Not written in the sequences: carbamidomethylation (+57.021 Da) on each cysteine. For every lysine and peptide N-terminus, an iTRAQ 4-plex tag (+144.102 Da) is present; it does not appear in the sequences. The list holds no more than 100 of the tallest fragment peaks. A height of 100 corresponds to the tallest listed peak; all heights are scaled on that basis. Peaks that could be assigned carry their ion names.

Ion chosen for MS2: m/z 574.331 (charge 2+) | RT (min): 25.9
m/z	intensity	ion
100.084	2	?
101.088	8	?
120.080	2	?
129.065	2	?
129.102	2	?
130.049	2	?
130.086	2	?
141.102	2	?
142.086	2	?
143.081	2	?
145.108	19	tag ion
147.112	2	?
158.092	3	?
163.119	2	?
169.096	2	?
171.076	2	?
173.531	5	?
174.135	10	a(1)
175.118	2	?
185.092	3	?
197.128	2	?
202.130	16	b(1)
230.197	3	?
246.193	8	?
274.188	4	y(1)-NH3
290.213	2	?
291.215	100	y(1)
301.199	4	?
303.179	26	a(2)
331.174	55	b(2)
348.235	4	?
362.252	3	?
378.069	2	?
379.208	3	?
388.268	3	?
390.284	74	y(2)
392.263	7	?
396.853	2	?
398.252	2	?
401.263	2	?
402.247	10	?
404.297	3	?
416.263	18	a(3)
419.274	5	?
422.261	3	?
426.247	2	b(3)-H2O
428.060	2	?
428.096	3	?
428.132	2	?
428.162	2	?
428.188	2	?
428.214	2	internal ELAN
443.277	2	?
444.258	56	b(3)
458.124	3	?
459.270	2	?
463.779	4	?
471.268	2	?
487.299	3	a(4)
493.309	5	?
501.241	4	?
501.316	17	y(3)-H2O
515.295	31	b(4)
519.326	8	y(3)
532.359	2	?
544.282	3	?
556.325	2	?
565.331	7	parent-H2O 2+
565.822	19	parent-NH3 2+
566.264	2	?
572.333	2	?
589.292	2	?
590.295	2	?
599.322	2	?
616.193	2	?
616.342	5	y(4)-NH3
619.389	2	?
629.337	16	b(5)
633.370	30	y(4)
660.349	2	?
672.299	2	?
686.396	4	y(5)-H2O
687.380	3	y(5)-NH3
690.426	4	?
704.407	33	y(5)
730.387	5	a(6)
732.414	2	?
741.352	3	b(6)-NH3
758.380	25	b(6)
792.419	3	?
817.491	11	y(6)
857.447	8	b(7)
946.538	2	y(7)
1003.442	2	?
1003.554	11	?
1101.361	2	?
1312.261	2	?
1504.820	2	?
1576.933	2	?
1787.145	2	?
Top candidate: GELANEVK [secure, 99%]
Chemical formula: C44[13C]6H86N12[15N]2O16
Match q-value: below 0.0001
From protein: Myosin-9 (MYH9, P35579)
Position in protein: 1227-1234
Stretches of unproven order: none

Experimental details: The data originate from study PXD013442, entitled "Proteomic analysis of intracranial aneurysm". The specimen is from Homo sapiens. Recorded for this sample: material: brain vessel tissue; groups in itraq mix: control and three intracranial aneurysm subgroups (pooled). The peptides come from proteins digested with trypsin. Run on LTQ Orbitrap, fragmented with HCD.